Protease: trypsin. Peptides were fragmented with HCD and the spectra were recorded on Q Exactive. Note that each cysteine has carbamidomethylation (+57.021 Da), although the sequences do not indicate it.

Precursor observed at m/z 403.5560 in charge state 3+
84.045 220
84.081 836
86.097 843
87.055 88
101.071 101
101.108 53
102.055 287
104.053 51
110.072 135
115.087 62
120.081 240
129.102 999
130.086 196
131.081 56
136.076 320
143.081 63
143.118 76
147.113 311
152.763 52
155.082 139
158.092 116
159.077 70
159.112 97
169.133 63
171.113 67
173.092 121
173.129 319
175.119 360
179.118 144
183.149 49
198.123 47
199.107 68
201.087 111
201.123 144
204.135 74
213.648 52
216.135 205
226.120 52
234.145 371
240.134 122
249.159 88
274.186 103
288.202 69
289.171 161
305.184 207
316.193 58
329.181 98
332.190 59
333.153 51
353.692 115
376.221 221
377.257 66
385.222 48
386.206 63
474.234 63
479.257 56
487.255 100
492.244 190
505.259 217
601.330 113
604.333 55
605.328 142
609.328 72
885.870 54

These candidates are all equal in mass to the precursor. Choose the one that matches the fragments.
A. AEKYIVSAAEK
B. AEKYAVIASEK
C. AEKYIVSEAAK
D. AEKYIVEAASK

D. The number of matched b and y ions is 7 for A, 4 for B, 7 for C and 10 for D.

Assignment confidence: 99%
Ion assignments: 84.045 = Imm-E-H2O | 84.081 = Imm-K-NH3 | 86.097 = Imm-L/I | 101.108 = Imm-K | 102.055 = Imm-E | 129.102 = y1-H2O | 130.086 = y1-NH3 | 136.076 = Imm-Y | 147.113 = y1 | 173.092 = a2 | 201.087 = b2 | 216.135 = y2-H2O | 234.145 = y2 | 305.184 = y3 | 329.181 = b3 | 376.221 = y4 | 474.234 = b4-H2O | 479.257 = b9-H2O(2+) | 487.255 = y5-H2O | 492.244 = b4 | 505.259 = y5 | 604.333 = y6 | 605.328 = b5